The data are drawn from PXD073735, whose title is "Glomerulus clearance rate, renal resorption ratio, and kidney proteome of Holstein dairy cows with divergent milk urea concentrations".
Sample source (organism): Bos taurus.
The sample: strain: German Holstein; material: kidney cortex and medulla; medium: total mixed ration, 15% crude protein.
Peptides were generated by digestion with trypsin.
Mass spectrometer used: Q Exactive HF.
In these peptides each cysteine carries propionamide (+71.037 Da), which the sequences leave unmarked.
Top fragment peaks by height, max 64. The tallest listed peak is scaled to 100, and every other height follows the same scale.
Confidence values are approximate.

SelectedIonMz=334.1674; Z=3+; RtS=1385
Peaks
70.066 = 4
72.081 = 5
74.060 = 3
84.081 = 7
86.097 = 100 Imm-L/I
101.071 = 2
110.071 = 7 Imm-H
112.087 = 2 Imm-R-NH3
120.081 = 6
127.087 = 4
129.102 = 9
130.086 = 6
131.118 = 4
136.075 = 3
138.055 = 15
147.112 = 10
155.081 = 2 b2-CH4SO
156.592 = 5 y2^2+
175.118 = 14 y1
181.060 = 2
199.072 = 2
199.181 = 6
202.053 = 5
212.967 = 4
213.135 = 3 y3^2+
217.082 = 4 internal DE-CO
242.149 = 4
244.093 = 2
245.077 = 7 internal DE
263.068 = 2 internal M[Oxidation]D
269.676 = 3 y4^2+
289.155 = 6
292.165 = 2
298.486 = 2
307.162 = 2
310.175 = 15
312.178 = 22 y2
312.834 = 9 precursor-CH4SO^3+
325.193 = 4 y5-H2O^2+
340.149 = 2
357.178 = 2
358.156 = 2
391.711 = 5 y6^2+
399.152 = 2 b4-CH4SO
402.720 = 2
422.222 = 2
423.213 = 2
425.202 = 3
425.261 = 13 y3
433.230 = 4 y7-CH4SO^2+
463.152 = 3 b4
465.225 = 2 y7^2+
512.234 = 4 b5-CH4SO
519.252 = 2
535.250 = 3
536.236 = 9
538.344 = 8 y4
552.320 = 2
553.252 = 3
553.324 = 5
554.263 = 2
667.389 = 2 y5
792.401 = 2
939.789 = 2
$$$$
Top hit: AM[Oxidation]DELLHR
Confidence: confident
Calculated monoisotopic mass: 999.4808 Da | Precursor error: -0.4 ppm | Backbone bonds with an ion: 7 of 7 | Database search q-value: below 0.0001 | Organism: Bos taurus